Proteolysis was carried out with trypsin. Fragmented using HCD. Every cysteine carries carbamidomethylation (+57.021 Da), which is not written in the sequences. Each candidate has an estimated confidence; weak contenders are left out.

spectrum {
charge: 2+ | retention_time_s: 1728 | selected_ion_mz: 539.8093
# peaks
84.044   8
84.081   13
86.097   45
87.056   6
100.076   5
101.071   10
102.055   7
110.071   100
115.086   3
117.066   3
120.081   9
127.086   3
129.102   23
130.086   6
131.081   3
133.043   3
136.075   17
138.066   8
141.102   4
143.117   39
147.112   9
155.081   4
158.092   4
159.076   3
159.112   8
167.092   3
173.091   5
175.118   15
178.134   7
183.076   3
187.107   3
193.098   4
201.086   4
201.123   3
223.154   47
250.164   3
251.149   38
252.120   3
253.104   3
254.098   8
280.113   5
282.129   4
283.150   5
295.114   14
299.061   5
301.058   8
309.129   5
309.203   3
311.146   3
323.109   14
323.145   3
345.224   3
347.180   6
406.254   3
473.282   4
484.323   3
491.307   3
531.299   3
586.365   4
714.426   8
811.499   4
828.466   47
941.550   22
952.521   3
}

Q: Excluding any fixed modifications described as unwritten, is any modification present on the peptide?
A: Negative.

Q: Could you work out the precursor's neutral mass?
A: M = (m/z − 1.00728) × 2 = 1077.604 Da.

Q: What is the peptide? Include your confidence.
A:
* HLNQLQGLR [almost certain, 99%]

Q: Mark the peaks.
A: immonium Q-NH3 (84.044), immonium L/I (86.097), immonium N (87.056), immonium Q (101.071), immonium H (110.071), y1-NH3 (158.092), y1 (175.118), a2 (223.154), b2 (251.149), y3 (345.224), b3-H2O (347.180), y4 (473.282), prec-NH3(2+) (531.299), y5 (586.365), y6 (714.426), y7 (828.466), y8 (941.550)